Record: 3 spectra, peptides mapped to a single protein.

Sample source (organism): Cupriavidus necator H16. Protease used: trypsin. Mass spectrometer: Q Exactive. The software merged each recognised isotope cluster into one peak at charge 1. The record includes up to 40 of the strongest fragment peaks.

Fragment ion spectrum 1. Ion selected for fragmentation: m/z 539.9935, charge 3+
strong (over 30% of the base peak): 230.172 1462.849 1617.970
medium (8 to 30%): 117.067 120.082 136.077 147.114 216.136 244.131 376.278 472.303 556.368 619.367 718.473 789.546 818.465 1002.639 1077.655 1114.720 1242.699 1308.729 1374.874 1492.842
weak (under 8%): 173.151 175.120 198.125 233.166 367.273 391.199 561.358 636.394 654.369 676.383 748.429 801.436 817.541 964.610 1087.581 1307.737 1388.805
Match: [TMT6plex]-MK[TMT6plex]VFYDK[TMT6plex]
Confidence in the match: 95%
Other contenders: nothing close
Fragment annotation: y1 at 376.278; y3 at 654.369; y4 at 801.436; b2 at 718.473; b3 at 817.541; b4 at 964.610; b6 at 1242.699; a3 at 789.546; parent at 1617.970; imm F at 120.082; imm Y at 136.077; tag ion at 230.172

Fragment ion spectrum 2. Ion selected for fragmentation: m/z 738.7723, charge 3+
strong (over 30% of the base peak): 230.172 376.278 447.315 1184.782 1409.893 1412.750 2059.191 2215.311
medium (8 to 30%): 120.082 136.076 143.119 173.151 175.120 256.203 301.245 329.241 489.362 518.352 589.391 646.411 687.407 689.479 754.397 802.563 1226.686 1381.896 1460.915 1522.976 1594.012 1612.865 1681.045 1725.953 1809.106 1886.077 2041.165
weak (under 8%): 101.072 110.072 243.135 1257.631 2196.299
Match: [TMT6plex]-VFYDK[TMT6plex]DADLSLIK[TMT6plex]
Confidence in the match: 99%
Other contenders: nothing close
Fragment annotation: y1 at 376.278; y2 at 489.362; y4 at 689.479; y5 at 802.563; y9 at 1460.915; y12 at 1886.077; b1 at 329.241; b4 at 754.397; b6 at 1226.686; b8 at 1412.750; b10 at 1612.865; b11 at 1725.953; a1 at 301.245; imm F at 120.082; imm Y at 136.076; tag ion at 230.172

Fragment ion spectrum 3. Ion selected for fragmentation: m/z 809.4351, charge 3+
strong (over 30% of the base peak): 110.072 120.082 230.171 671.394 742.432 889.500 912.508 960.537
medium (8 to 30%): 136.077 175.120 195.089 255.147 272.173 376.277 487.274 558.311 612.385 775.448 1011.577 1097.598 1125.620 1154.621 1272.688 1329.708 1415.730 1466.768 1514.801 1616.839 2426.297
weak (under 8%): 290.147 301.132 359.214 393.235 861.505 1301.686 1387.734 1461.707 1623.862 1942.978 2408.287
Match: [TMT6plex]-EGAALAFAHGFNVHYGAVIPR
Confidence in the match: 99%
Other contenders: nothing close
Fragment annotation: y1 at 175.120; y2 at 272.173; y6 at 612.385; y7 at 775.448; y8 at 912.508; y9 at 1011.577; y10 at 1125.620; y11 at 1272.688; y12 at 1329.708; y13 at 1466.768; b1 at 359.214; b3 at 487.274; b4 at 558.311; b5 at 671.394; b6 at 742.432; b7 at 889.500; b8 at 960.537; b9 at 1097.598; b10 at 1154.621; b11 at 1301.686; b12 at 1415.730; b13 at 1514.801; b17 at 1942.978; y2-NH3 at 255.147; a7 at 861.505; a12 at 1387.734; parent at 2426.297; int HG at 195.089; int HY at 301.132; imm H at 110.072; imm F at 120.082; imm Y at 136.077; tag ion at 230.171

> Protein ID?
Ketol-acid reductoisomerase (NADP(+)) (ilvC, Q0KCU2).

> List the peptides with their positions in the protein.
MKVFYDK (1-7), VFYDKDADLSLIK (3-15), EGAALAFAHGFNVHYGAVIPR (99-119).

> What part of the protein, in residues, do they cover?
36 of 338 amino acid residues (11%).